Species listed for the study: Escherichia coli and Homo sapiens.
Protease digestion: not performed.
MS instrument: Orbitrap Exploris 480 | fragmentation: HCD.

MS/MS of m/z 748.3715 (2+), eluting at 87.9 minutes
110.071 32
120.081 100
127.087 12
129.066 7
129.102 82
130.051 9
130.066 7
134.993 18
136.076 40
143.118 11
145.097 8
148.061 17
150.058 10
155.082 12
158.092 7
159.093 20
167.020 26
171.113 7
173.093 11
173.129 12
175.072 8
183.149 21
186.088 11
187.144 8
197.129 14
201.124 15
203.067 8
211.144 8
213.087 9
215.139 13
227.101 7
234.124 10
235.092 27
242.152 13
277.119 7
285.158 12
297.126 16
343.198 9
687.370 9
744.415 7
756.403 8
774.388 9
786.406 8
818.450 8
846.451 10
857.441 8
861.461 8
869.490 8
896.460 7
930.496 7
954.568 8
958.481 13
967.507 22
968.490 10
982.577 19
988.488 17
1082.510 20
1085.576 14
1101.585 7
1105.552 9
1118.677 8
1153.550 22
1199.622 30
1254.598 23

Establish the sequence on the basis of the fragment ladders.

For the precursor at m/z 748.3715 in charge state 2+, the neutral mass is 1494.728 Da.

With water plus a proton (19.018) as the starting point, the y ladder from the C-terminus reads:
y1 150.058: +131.040 = M
y2 297.126: +147.068 = F
y? 896.460: +599.334 = a gap that this step does not resolve
y? 1082.510: +186.050 = a gap, perhaps A + D, or E + G
y? 1153.550: +71.040 = A
y? 1254.598: +101.048 = T
Beyond the last y ion, up to the whole peptide (MH+): 241.14 = a gap, perhaps L/I + Q

The b series is read from the N-terminus and starts from a proton (1.007):
b? 129.066: +128.059 = a gap, perhaps Q, or A + G
b? 242.152: +113.086 = L/I
b? 343.198: +101.046 = T
b? 756.403: +413.205 = a gap that this step does not resolve
b? 869.490: +113.087 = L/I
b? 982.577: +113.087 = L/I
b? 1085.576: +102.999 = C
b? 1199.622: +114.046 = N
MH+ - H2O - last b ion: 278.10 = a gap, perhaps D + Y, or F + M

Across the two ladders, b 756.403 to the complement of y 896.460: 156.12 = R

From these steps alone: [gap 128.059]LTA[gap 186.050]RLLCNFM. Leu and Ile weigh the same, so both are written L.

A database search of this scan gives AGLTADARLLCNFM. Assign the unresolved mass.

The gap of 128.059 is AG, calculated 128.059.
The gap of 186.050 is DA, calculated 186.064.
Peptide mass: 1494.732 Da (calculated).

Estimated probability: 99%
Peak assignments: 120.081 is imm(F); 129.066 is b2; 150.058 is y1; 242.152 is b3; 297.126 is y2; 343.198 is b4; 756.403 is b8; 869.490 is b9; 896.460 is y7; 982.577 is b10; 1082.510 is y9; 1085.576 is b11; 1153.550 is y10; 1199.622 is b12; 1254.598 is y11